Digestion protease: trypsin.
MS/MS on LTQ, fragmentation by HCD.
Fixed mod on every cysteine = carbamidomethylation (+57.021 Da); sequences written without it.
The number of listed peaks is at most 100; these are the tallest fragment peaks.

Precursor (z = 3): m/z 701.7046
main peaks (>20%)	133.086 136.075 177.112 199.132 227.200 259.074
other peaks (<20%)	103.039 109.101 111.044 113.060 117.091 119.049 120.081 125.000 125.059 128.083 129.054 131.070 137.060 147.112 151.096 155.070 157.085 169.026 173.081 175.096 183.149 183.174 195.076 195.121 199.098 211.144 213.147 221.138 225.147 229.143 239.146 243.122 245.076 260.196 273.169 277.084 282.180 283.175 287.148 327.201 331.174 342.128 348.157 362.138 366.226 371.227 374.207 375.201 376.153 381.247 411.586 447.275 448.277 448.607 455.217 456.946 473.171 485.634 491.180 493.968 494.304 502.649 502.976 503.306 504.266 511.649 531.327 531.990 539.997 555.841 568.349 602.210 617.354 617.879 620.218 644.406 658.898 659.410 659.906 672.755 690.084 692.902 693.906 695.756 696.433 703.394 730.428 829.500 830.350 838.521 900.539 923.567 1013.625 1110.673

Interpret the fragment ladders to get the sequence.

A neutral mass of 2102.092 Da follows from the precursor at m/z 701.7046 with charge 3+.

y-ion series, C-terminus onward, starting at 19.018 (water plus a proton):
y1 147.112: +128.094 = K
y2 260.196: +113.084 = L/I
y4 504.266: +244.070 = perhaps D + E, or M(+15.99) + P (order unknown)
y5 617.354: +113.088 = L/I
y6 730.428: +113.074 = L/I
y7 829.500: +99.072 = V
y8 900.539: +71.039 = A
y9 1013.625: +113.086 = L/I
y10 1110.673: +97.048 = P
Mass difference, last y ion to MH+: 992.43 = residues not identified by this step

The b ladder begins at 1.007 (a proton) and is read from the N-terminus:
b2 277.084: +276.077 = perhaps E + M(+15.99) (order unknown)
b3 376.153: +99.069 = V
b4 491.180: +115.027 = D
b5 620.218: +129.038 = E
b7 830.350: +210.132 = perhaps L/I + P (order unknown)

From b 830.350, y 1110.673 and the neutral mass: 163.08 = Y

So far the sequence reads [gap 276.077]VDE[gap 210.132]YPLAVLL[gap 244.070]LK, with masses in place of the unread parts. Any L could be I.

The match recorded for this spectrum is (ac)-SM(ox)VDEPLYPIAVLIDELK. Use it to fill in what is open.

276.077: (ac)-SM(ox), 276.078 by calculation
210.132: PL, 210.137 by calculation
244.070: DE, 244.070 by calculation
The whole peptide comes to 2102.086 Da, against 2102.092 measured.

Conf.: near certain
Fragment assignments: 147.112 y(1) +K, 260.196 y(2) +L, 195.121 y(3)++ +E, 504.266 y(4) +D, 617.354 y(5) +I, 730.428 y(6) +L, 829.500 y(7) +V, 900.539 y(8) +A, 1013.625 y(9) +I, 1110.673 y(10) +P, 555.841 y(10)++, 693.906 y(12)++ +LY, 277.084 b(2) +(ac)-SM(ox), 376.153 b(3) +V, 491.180 b(4) +D, 620.218 b(5) +E, 830.350 b(7) +PL, 371.227 y(3)-H2O, 259.074 b(2)-H2O, 473.171 b(4)-H2O, 602.210 b(5)-H2O, 348.157 a(3), 282.180 int(PIA), 342.128 int(DEP), 362.138 int(M(ox)VD), 374.207 int(PLY), 381.247 int(PIAV), 136.075 immonium Y